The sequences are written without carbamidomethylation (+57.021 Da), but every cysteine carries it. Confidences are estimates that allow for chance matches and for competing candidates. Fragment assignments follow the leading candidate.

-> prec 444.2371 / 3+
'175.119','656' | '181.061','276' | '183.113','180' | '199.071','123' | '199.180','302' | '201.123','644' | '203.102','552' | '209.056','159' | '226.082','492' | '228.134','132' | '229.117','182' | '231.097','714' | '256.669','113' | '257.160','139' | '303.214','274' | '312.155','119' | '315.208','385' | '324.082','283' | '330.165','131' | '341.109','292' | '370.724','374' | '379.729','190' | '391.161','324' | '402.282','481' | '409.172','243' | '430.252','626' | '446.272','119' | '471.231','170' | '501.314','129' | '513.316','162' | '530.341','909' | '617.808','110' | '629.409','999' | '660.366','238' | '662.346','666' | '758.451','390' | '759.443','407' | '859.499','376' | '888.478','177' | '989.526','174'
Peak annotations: y1 = 175.12; y2 = 303.21; y3 = 402.28; y4 = 530.34; y5 = 629.41; y5²⁺ = 315.21; y6 = 758.45; y6²⁺ = 379.73; y7 = 859.50; y7²⁺ = 430.25; y4-NH3 = 513.32; y4-NH3²⁺ = 257.16; y6-H2O²⁺ = 370.72; b2-H2O = 226.08; b3-H2O = 341.11; int(DL-CO) = 201.12; int(TE-CO) = 203.10; int(VQ) = 228.13; int(DL) = 229.12; int(TE) = 231.10; int(DLT-H2O) = 312.16; int(DLT) = 330.17
Plausible peptides: {"ENDLTEVQVKR": "99%"}
Modifications: none
Formula: C55H95N17O21
Calculated monoisotopic mass: 1329.6888 Da
Bonds covered: 7 of 10
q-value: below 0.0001
Protein match: Biotin carboxyl carrier protein of acetyl-CoA carboxylase (accB, Q5LUP2)
Residues: 22-32
Species: Ruegeria pomeroyi
Observed mass: 1329.689 Da

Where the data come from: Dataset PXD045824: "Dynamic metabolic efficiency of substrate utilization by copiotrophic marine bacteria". Species in the dataset: Alteromonas macleodii and Ruegeria pomeroyi DSS-3. The sample: strain: DSS-3; material: cells; medium: glucose + acetate. Enzyme: trypsin. Instrument of acquisition: Orbitrap Fusion.